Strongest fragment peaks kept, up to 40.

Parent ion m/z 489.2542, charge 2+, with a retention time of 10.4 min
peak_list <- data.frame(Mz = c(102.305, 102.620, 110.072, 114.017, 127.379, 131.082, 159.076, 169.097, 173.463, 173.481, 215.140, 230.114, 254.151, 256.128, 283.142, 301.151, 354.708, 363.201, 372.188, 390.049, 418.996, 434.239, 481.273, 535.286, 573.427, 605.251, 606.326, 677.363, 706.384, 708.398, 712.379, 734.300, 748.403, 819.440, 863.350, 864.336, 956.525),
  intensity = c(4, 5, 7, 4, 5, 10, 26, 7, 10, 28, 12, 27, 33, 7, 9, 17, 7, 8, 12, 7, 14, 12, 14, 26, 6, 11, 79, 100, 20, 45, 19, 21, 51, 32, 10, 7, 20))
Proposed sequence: SAAAAATATSR - 0.99
Mods: none
Elemental formula: C38H68N14O16
Calculated mass: 976.4938 Da
Precursor mass error: +0.1 ppm
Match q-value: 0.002
Source protein: Branched-chain-amino-acid aminotransferase (eca39, B6K620)
Cleavage: one end was not made by the enzyme
Stretches of unproven order: S1-A2, T9-R11
Labelled peaks: {"a2": 131.082, "b2": 159.076, "b3": 230.114, "b4-H2O": 283.142, "b4": 301.151, "y3": 363.201, "b5": 372.188, "y4": 434.239, "y5": 535.286, "y6": 606.326, "y7": 677.363, "y8": 748.403, "y9": 819.440}

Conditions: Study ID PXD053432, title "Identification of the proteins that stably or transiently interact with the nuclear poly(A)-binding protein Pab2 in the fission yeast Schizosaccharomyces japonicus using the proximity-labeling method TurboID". The sample comes from Schizosaccharomyces japonicus. The sample: material: vegetative cells; genotype: parental strain (untagged); treatment: no bait (parental control); extract: streptavidin enrichment of biotinylated proteins. Protein digestion was performed with trypsin. Fragmentation was carried out by HCD, with Orbitrap Fusion as the instrument.